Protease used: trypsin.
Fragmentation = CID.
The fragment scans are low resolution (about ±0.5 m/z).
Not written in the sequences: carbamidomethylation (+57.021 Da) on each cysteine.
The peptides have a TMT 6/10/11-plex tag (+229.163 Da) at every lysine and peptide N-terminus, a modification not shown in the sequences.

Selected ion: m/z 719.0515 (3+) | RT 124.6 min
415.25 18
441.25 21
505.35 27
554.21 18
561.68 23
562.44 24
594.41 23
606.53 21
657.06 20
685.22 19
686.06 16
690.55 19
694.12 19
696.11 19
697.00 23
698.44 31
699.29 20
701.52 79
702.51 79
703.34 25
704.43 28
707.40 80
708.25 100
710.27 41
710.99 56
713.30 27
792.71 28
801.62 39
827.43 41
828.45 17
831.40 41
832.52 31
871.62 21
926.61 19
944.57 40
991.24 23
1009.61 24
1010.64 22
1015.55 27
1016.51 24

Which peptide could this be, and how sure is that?
FYSAEISLALNYLHER
Reliability: near certain, 99%

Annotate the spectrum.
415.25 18 unassigned
441.25 21 y(3)
505.35 27 unassigned
554.21 18 y(4)
561.68 23 unassigned
562.44 24 unassigned
594.41 23 unassigned
606.53 21 b(9)++
657.06 20 unassigned
685.22 19 unassigned
686.06 16 unassigned
690.55 19 unassigned
694.12 19 unassigned
696.11 19 unassigned
697.00 23 unassigned
698.44 31 b(4)
699.29 20 unassigned
701.52 79 unassigned
702.51 79 unassigned
703.34 25 unassigned
704.43 28 unassigned
707.40 80 unassigned
708.25 100 unassigned
710.27 41 unassigned
710.99 56 b(11)-H2O++
713.30 27 p-H2O+++
792.71 28 unassigned
801.62 39 b(12)++
827.43 41 b(5)
828.45 17 b(5) isotope
831.40 41 y(6)
832.52 31 unassigned
871.62 21 unassigned
926.61 19 b(14)++
944.57 40 y(7)
991.24 23 b(15)++
1009.61 24 b(7)-H2O
1010.64 22 unassigned
1015.55 27 y(8)
1016.51 24 unassigned